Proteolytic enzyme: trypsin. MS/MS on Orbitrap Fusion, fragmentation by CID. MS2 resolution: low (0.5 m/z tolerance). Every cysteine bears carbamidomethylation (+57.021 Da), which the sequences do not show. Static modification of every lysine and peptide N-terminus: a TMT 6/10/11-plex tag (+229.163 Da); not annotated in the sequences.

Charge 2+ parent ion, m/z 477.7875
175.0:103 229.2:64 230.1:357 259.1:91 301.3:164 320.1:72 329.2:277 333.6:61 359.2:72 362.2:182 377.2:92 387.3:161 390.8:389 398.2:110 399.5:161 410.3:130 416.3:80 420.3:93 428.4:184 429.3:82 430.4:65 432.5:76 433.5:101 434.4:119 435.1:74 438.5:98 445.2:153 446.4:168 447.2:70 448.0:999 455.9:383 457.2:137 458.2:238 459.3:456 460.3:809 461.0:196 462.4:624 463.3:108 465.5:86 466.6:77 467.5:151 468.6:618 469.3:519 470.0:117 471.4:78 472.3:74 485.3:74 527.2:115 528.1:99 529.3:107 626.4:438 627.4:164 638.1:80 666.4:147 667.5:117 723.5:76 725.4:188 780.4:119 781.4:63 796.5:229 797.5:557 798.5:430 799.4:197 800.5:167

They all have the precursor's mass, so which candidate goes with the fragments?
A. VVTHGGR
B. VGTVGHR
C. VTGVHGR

Answer: A
Matching b and y ions: 12 for A, 6 for B and 9 for C.

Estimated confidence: fairly high
Fragment ions:
175.0 → y1
527.2 → y5
626.4 → y6
329.2 → b1
428.4 → b2
529.3 → b3
666.4 → b4
723.5 → b5
780.4 → b6
390.8 → b6(2+)
410.3 → b2-18
301.3 → a1
468.6 → prec-18(2+)
627.4 → y6 iso1
781.4 → b6 iso1